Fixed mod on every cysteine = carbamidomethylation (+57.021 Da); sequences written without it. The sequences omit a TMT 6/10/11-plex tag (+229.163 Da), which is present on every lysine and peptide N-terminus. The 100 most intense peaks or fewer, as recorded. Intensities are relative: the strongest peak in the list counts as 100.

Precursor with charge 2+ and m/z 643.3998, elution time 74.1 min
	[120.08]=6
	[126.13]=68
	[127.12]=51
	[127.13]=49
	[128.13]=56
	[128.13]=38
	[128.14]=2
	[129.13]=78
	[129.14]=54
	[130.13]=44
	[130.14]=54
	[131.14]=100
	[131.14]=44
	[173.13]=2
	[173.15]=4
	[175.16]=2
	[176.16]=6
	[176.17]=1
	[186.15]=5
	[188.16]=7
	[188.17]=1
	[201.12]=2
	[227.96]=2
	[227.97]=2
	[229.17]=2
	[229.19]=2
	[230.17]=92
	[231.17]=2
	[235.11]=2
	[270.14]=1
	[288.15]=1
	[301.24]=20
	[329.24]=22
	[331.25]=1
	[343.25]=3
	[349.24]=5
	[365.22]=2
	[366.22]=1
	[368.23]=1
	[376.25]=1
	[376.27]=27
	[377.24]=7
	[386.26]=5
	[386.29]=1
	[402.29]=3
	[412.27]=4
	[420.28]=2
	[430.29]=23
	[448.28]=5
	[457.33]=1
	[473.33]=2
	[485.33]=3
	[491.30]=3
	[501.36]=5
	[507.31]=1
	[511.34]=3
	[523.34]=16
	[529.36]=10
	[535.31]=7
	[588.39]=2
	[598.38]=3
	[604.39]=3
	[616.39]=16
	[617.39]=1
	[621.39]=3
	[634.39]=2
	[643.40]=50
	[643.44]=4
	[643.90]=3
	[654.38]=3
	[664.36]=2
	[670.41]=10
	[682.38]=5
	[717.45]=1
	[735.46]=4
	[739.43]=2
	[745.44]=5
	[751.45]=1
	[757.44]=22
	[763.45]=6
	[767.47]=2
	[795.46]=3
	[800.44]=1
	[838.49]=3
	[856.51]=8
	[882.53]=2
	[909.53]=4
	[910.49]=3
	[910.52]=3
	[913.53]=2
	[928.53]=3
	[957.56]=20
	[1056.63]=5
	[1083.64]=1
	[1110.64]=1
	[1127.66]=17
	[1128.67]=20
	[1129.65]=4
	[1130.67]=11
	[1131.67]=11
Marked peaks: 120.08 imm. F, 126.13 tag reporter, 127.12 tag reporter, 127.13 tag reporter, 128.13 tag reporter, 128.13 tag reporter, 128.14 tag reporter, 129.13 tag reporter, 129.14 tag reporter, 130.13 tag reporter, 130.14 tag reporter, 131.14 tag reporter, 131.14 tag reporter, 173.13 internal TV-CO, 201.12 internal TV, 230.17 intact tag, 231.17 intact tag 13C, 235.11 internal SF, 270.14 internal TVS-H2O, 288.15 internal TVS, 301.24 a1, 329.24 b1, 376.27 y1, 402.29 a2, 412.27 b2-H2O, 430.29 b2, 501.36 a3, 511.34 b3-H2O, 523.34 y2, 529.36 b3, 588.39 a4, 598.38 b4-H2O, 616.39 b4, 617.39 b4 13C, 634.39 precursor-H2O^2, 643.40 precursor^2, 643.90 precursor^2 13C, 670.41 y3, 735.46 a5, 739.43 y4-H2O, 745.44 b5-H2O, 757.44 y4, 763.45 b5, 856.51 y5, 957.56 y6
Candidate sequences:
* VTVSFFK 0.99
Mods: only the fixed ones
Calculated monoisotopic mass: 1284.7848 Da
Matched intensity: 83%
Cleavages seen: 6 of 6
Protein: Fasciclin-1 (Fas1, P10674)
Residues: 257-263
Residues the ladder does not order: none

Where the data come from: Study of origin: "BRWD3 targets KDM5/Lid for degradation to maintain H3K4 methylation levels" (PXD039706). The sample originates from Drosophila melanogaster. The sample: material: embryos; time: 18-24 h after egg laying; extract: anti-HA immunoprecipitation; mixed conditions: BRWD3-HA IP and Oregon-R control IP, 3 replicates each. The proteins underwent trypsin digestion. Recorded with HCD fragmentation (instrument: Orbitrap Fusion).